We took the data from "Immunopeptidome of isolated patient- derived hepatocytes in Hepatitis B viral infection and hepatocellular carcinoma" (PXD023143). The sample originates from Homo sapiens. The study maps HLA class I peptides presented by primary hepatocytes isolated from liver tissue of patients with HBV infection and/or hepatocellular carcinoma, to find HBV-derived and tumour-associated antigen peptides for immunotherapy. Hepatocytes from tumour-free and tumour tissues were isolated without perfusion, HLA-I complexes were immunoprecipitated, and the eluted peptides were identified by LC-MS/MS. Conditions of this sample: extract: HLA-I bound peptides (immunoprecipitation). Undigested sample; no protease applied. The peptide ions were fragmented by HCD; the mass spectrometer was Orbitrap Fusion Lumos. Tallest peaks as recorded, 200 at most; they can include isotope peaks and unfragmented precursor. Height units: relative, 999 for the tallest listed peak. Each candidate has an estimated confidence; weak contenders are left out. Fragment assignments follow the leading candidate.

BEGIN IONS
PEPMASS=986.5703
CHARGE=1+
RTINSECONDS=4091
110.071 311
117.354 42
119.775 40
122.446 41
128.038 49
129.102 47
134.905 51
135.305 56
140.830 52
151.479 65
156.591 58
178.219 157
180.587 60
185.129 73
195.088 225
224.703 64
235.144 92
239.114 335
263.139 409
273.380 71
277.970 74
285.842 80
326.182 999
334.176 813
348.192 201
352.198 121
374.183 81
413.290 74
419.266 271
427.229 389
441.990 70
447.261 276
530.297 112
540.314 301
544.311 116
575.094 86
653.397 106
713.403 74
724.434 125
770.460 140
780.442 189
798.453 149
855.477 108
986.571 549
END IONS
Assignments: 326.182 y3, 427.229 y4, 540.314 y5, 653.397 y6, 724.434 y7, 263.139 b2, 334.176 b3, 447.261 b4, 798.453 b7, 855.477 b8, 780.442 b7-H2O, 235.144 a2, 419.266 a4, 770.460 a7, 986.571 parent, 185.129 internal-AI, 195.088 internal-HG, 239.114 internal-TH, 348.192 internal-YAI, 352.198 internal-LTH, 110.071 imm. H
Peptide call: VYAILTHGI
Match confidence: 99%
Mods: none | Matched intensity: 79% | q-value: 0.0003 | Precursor neutral mass: 985.563 Da | Residues the ladder does not order: V1-Y2